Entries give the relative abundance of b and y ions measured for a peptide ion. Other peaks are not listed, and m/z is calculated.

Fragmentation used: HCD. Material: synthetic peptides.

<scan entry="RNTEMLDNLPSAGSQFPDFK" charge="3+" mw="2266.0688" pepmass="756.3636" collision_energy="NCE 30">
<mz_values>974.436 1180.563 1087.520 860.393 590.785 632.282 294.181 544.264 745.366 925.441 147.113 506.261 996.479 883.925 653.329 409.208 636.306 647.327</mz_values>
<intensity_values>100 66 57 50 44 41 36 35 33 33 31 30 28 26 20 14 13 12</intensity_values>
<ion>"b(8)" "y(11)" "b(9)" "b(7)" "y(11) 2+" "b(5)" "y(2)" "b(9) 2+" "b(6)" "y(8)" "y(1)" "y(4)" "y(9)" "y(16) 2+" "y(5)" "y(3)" "b(11) 2+" "y(12) 2+"</ion>
</scan>

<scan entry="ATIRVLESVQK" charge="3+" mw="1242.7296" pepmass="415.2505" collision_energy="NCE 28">
<mz_values>536.330 586.854 461.272 590.314 541.346 147.113 173.092 275.171 479.788 442.277 654.430 374.240 221.642 703.398 783.472 271.176 802.467 231.140 327.719 969.573 392.240 187.624 295.661</mz_values>
<intensity_values>100 73 23 21 18 15 15 13 13 11 8 5 5 4 3 3 2 1 1 1 1 1 1</intensity_values>
<ion>"y(9) 2+" "y(10) 2+" "y(4)" "y(5)" "b(5)" "y(1)" "b(2)" "y(2)" "y(8) 2+" "b(4)" "b(6)" "y(3)" "b(4) 2+" "y(6)" "b(7)" "b(5) 2+" "y(7)" "y(4) 2+" "b(6) 2+" "b(9)" "b(7) 2+" "y(3) 2+" "y(5) 2+"</ion>
</scan>

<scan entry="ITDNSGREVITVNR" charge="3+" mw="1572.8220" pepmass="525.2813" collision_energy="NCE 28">
<mz_values>730.876 680.352 622.839 215.139 489.278 602.362 565.817 522.301 972.474 437.207 873.406 388.230 486.741 175.119 289.162 701.430 245.143 830.473 1085.559 330.166 301.685 444.209 543.283 593.807</mz_values>
<intensity_values>100 80 16 10 9 7 5 3 3 2 2 2 2 1 1 1 1 1 1 1 1 1 1 1</intensity_values>
<ion>"y(13) 2+" "y(12) 2+" "y(11) 2+" "b(2)" "y(4)" "y(5)" "y(10) 2+" "y(9) 2+" "b(9)" "b(8) 2+" "b(8)" "y(3)" "b(9) 2+" "y(1)" "y(2)" "y(6)" "y(4) 2+" "y(7)" "b(10)" "b(3)" "y(5) 2+" "b(4)" "b(10) 2+" "b(11) 2+"</ion>
</scan>

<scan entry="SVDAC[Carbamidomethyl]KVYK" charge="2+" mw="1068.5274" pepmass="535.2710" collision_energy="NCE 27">
<mz_values>883.434 442.221 187.108 768.407 302.135 147.113 760.366 491.755 310.176 697.370 923.429 384.707 537.340 409.245 373.172 661.297 533.202</mz_values>
<intensity_values>100 43 33 18 11 11 11 10 10 10 8 5 3 3 3 2 1</intensity_values>
<ion>"y(7)" "y(7) 2+" "b(2)" "y(6)" "b(3)" "y(1)" "b(7)" "y(8) 2+" "y(2)" "y(5)" "b(8)" "y(6) 2+" "y(4)" "y(3)" "b(4)" "b(6)" "b(5)"</ion>
</scan>

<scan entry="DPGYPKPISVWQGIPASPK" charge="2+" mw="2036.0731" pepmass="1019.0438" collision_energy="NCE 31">
<mz_values>499.287 961.530 244.166 270.108 1379.768 802.962 331.198 433.172 213.087 983.531 1604.916 669.393 690.388 1169.631 1538.800 884.493 754.435 797.452 147.113 713.362 913.004 1054.557 1425.716 1082.599 612.372 530.225 868.456 1507.863 402.235 658.320 1240.636 1282.715 684.851 955.488 1368.695</mz_values>
<intensity_values>100 64 42 34 31 21 21 14 13 11 10 10 9 8 6 5 5 5 5 4 3 3 3 3 3 3 2 2 2 2 2 2 1 1 1</intensity_values>
<ion>"y(5)" "y(18) 2+" "y(2)" "b(3)" "y(13)" "y(15) 2+" "y(3)" "b(4)" "b(2)" "y(9)" "y(15)" "y(7)" "y(13) 2+" "y(11)" "b(14)" "y(16) 2+" "y(14) 2+" "y(8)" "y(1)" "b(13) 2+" "y(17) 2+" "b(10)" "b(13)" "y(10)" "y(6)" "b(5)" "b(8)" "y(14)" "y(4)" "b(6)" "b(11)" "y(12)" "b(12) 2+" "b(9)" "b(12)"</ion>
</scan>

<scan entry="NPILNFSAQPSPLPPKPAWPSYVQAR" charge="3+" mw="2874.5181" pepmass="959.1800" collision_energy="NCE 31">
<mz_values>748.904 325.187 946.015 1174.600 1496.801 1219.634 1276.176 820.431 212.103 438.271 1089.079 1162.613 1399.748 853.972 699.382 1045.563 552.314 1006.510 1706.938 700.378 1891.022 175.119 985.510 1010.044 897.489 651.851 1332.719 374.215 1302.695 587.804 1077.548 786.414 723.378 473.283 857.452 246.156 636.346 1793.970</mz_values>
<intensity_values>100 82 43 42 41 32 26 25 23 22 21 17 13 10 10 10 9 7 6 6 6 6 5 4 4 4 4 3 3 3 2 2 2 2 2 2 2 1</intensity_values>
<ion>"y(13) 2+" "b(3)" "y(17) 2+" "y(10)" "y(13)" "y(22) 2+" "y(23) 2+" "y(7)" "b(2)" "b(4)" "y(20) 2+" "y(21) 2+" "y(12)" "y(15) 2+" "b(6)" "y(19) 2+" "b(5)" "y(8)" "y(15)" "y(12) 2+" "y(17)" "y(1)" "b(9)" "y(18) 2+" "y(16) 2+" "y(11) 2+" "y(24) 2+" "y(3)" "y(11)" "y(10) 2+" "y(9)" "b(7)" "y(6)" "y(4)" "b(8)" "y(2)" "y(5)" "y(16)"</ion>
</scan>

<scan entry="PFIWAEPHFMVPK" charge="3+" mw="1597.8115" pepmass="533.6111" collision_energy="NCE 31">
<mz_values>245.128 244.166 428.231 621.310 855.455 1055.534 147.113 677.852 528.271 358.213 984.497 1241.614 678.334 628.800 489.745</mz_values>
<intensity_values>100 70 67 61 53 41 39 28 24 14 13 11 10 8 8</intensity_values>
<ion>"b(2)" "y(2)" "y(7) 2+" "y(10) 2+" "y(7)" "y(9)" "y(1)" "y(11) 2+" "y(9) 2+" "b(3)" "y(8)" "y(10)" "b(11) 2+" "b(10) 2+" "b(8) 2+"</ion>
</scan>

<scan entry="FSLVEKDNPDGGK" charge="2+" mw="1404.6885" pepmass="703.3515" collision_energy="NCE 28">
<mz_values>959.443 261.156 629.817 586.301 1058.511 830.400 473.235 348.192 529.759 587.278 235.108 1145.547 147.113 933.468 819.425 1171.595 447.260 576.303 480.225 204.134 376.183</mz_values>
<intensity_values>100 69 63 61 59 51 37 37 35 34 31 30 27 25 23 17 17 14 11 9 8</intensity_values>
<ion>"y(9)" "y(3)" "y(12) 2+" "y(11) 2+" "y(10)" "y(8)" "y(5)" "b(3)" "y(10) 2+" "y(6)" "b(2)" "b(10)" "y(1)" "b(8)" "b(7)" "y(11)" "b(4)" "b(5)" "y(9) 2+" "y(2)" "y(4)"</ion>
</scan>

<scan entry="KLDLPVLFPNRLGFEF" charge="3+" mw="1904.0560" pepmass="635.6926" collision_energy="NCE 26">
<mz_values>779.503 979.500 166.086 490.253 870.496 666.419 926.571 563.788 805.974 390.255 1126.568 463.789 647.388 470.297 703.930 882.447 732.440 620.330 612.303 295.129 242.186</mz_values>
<intensity_values>100 85 81 80 69 42 30 26 18 11 11 10 9 8 7 6 4 3 3 3 3</intensity_values>
<ion>"b(7)" "y(8)" "y(1)" "y(8) 2+" "b(15) 2+" "b(6)" "b(8)" "y(9) 2+" "b(14) 2+" "b(7) 2+" "y(9)" "b(8) 2+" "b(11) 2+" "b(4)" "b(12) 2+" "y(7)" "b(13) 2+" "y(10) 2+" "y(5)" "y(2)" "b(2)"</ion>
</scan>

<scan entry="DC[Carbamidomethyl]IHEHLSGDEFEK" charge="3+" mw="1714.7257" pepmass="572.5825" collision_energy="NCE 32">
<mz_values>811.347 276.065 664.299 396.658 792.309 647.262 147.113 720.841 582.741 724.315 655.250 423.224 552.266 276.155 924.431 453.200 1061.490 526.208 496.716 531.249 595.770 1190.532 905.393 525.227 667.293 1293.516 800.857 785.317 1164.474 462.719 992.425 1440.585 1049.447 1327.591 328.129</mz_values>
<intensity_values>100 88 71 54 52 44 43 43 38 36 28 25 24 22 22 18 16 15 14 13 11 9 8 7 7 6 4 3 3 3 1 1 1 1 1</intensity_values>
<ion>"y(7)" "b(2)" "y(11) 2+" "b(6) 2+" "b(6)" "b(11) 2+" "y(1)" "y(12) 2+" "b(10) 2+" "y(6)" "b(5)" "y(3)" "y(4)" "y(2)" "y(8)" "b(7) 2+" "y(9)" "b(4)" "b(8) 2+" "y(9) 2+" "y(10) 2+" "y(10)" "b(7)" "b(9) 2+" "y(5)" "b(11)" "y(13) 2+" "b(13) 2+" "b(10)" "y(8) 2+" "b(8)" "b(12)" "b(9)" "y(11)" "b(5) 2+"</ion>
</scan>

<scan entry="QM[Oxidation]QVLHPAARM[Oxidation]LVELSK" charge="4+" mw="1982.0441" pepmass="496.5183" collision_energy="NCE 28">
<mz_values>615.847 476.271 410.901 494.282 569.991 456.587 147.113 527.304 684.377 740.919 567.321 234.145 619.002 276.101 377.189 347.229 753.371 575.340 546.281 503.228 531.802</mz_values>
<intensity_values>100 53 39 17 14 14 13 13 11 9 8 8 7 5 5 4 4 3 2 2 2</intensity_values>
<ion>"y(11) 2+" "y(4)" "y(11) 3+" "y(13) 3+" "y(15) 3+" "y(12) 3+" "y(1)" "y(14) 3+" "y(12) 2+" "y(13) 2+" "y(10) 2+" "y(2)" "y(16) 3+" "b(2)" "b(6) 2+" "y(3)" "b(6)" "y(5)" "b(14) 3+" "b(4)" "y(9) 2+"</ion>
</scan>